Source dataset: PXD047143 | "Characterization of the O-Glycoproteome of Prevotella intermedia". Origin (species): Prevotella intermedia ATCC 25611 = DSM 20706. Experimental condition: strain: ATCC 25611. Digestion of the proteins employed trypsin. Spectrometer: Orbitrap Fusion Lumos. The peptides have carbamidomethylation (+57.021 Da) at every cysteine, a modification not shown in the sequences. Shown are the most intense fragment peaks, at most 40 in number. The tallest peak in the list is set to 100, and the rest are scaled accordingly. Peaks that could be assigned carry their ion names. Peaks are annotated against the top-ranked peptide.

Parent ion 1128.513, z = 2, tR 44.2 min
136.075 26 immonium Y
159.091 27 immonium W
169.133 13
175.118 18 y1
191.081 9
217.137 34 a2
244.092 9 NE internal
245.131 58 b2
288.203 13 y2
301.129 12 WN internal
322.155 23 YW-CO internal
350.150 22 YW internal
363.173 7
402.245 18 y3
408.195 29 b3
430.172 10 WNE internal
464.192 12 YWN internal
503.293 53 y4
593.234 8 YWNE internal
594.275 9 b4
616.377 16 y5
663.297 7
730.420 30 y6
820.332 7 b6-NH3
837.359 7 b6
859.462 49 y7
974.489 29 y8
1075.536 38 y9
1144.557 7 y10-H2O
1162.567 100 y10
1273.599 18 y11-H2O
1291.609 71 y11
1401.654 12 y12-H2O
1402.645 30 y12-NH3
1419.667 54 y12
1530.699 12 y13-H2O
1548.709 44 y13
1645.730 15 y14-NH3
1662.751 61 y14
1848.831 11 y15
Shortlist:
#1 IMYWNEQESTDENITNLR	almost certain
Modifications: none
Formula: C96H146N26O35S
Cleavages seen: 16 of 17
Measured neutral mass: 2255.011 Da
Residues the ladder does not order: I1-M2